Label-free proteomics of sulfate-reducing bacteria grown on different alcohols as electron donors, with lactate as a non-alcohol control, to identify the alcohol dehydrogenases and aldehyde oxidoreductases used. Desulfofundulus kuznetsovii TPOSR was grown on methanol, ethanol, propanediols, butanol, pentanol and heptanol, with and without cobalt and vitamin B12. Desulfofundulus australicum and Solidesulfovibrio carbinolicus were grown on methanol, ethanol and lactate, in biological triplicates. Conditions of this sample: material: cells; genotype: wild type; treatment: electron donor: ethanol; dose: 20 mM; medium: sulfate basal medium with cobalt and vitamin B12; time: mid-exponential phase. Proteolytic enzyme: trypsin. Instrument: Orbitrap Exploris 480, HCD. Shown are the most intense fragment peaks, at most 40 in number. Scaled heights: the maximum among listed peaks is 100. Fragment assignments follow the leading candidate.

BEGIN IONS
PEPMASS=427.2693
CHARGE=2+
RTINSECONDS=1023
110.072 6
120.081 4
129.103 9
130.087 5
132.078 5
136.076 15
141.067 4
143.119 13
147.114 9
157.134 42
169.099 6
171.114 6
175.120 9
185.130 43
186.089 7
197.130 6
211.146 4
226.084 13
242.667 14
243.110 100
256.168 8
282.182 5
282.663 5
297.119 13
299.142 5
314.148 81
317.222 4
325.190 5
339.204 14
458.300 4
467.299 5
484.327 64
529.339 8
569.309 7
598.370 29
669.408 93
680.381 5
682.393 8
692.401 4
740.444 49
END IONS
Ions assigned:
* 175.120 = y1 +R
* 484.327 = y4 +PLV
* 242.667 = y4(2+)
* 598.370 = y5 +N
* 669.408 = y6 +A
* 740.444 = y7 +A
* 185.130 = b2 +LA
* 256.168 = b3 +A
* 467.299 = y4-NH3
* 157.134 = a2
* 186.089 = internal AN
* 211.146 = internal PL
* 325.190 = internal NPL
Top candidate: LAANPLVR 99%
Chemical formula: C38H68N12O10; Backbone bonds with an ion: 5 of 7; Observed mass: 852.524 Da; Stretches of unproven order: P5-V7